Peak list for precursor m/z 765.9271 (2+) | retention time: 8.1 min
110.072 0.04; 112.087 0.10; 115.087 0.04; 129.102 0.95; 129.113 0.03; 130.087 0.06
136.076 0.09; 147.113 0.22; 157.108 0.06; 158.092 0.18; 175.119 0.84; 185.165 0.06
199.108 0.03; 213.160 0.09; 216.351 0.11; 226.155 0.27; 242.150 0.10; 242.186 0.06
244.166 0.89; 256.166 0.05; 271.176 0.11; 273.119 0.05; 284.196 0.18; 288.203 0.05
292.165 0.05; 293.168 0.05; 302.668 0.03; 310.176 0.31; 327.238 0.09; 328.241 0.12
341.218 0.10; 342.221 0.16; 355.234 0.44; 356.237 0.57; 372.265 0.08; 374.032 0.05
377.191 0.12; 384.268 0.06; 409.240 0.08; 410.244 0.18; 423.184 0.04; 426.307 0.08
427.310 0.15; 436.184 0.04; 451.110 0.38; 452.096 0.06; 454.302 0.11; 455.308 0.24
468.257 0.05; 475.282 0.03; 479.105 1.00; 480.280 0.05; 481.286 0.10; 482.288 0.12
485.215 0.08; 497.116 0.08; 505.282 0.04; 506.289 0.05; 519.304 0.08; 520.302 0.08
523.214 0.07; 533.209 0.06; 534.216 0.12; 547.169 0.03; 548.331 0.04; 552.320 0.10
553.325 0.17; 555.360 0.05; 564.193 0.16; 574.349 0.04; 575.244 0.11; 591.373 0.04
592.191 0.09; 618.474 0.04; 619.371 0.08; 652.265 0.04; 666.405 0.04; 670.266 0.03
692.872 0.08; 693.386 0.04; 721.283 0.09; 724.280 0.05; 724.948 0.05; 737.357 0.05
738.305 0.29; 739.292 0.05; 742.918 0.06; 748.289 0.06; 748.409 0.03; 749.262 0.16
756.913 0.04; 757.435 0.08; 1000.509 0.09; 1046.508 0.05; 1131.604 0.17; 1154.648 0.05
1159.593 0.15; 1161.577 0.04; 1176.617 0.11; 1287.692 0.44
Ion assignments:
y(1): 147.11
y(2): 244.17
y(3): 372.27
y(10): 1154.65
b(3): 377.19
b(7): 757.44
b(9): 1046.51
b(10): 1159.59
b(11): 1287.69
b(12) 2+: 692.87
y(1)-H2O: 129.10
y(1)-NH3: 130.09
y(2)-H2O: 226.16
y(3)-NH3: 355.23
y(9)-H2O 2+: 520.30
a(10): 1131.60
p-H2O 2+: 756.91
int LLG: 284.20
immonium R-NH3: 112.09
immonium R: 129.11
immonium Y: 136.08
Likeliest peptide: YGRPLLGC[Carbamidomethyl]T[Formyl]IKPK, 90%
Molecular formula: C69H115N19O18S | Calculated mass: 1529.8388 Da | Precursor mass error: +0.5 ppm | Intensity explained: 34% | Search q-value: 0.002 | Measured neutral mass: 1529.840 Da | Residues whose order the peaks leave open: Y1-R3, P4-G7, C8-T9

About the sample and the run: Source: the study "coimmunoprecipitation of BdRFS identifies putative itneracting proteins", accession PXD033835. Biological source: Brachypodium distachyon. Experimental condition: material: leaf; health: healthy; extract: co-immunoprecipitation eluate, in-gel trypsin digest. Peptides were produced with trypsin as the protease. Instrument: Q Exactive HF, HCD.